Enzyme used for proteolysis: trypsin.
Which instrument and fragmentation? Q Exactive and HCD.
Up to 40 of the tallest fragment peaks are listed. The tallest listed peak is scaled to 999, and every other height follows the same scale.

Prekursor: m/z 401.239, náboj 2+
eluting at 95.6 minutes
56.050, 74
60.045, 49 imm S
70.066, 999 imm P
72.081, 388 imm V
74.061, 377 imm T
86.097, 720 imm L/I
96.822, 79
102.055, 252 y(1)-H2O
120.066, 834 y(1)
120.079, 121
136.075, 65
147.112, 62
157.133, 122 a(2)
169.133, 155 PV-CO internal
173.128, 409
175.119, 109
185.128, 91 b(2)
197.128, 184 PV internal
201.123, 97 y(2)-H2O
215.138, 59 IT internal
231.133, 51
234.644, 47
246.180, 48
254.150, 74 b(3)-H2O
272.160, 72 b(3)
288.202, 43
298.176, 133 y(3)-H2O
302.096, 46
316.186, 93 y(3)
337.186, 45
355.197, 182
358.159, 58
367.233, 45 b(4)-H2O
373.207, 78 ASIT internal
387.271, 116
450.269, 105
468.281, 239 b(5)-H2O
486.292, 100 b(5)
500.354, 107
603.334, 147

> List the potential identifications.
IASITPVT
Probability correct: 0.95
Could also be: none in contention

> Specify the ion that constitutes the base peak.
The ion at m/z 70.066 is imm P, corresponding to the immonium ion of proline.

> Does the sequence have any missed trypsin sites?
There are none.

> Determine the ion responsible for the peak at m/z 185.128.
m/z 185.128 represents b(2), namely the first 2 residues (IA), charge 1+.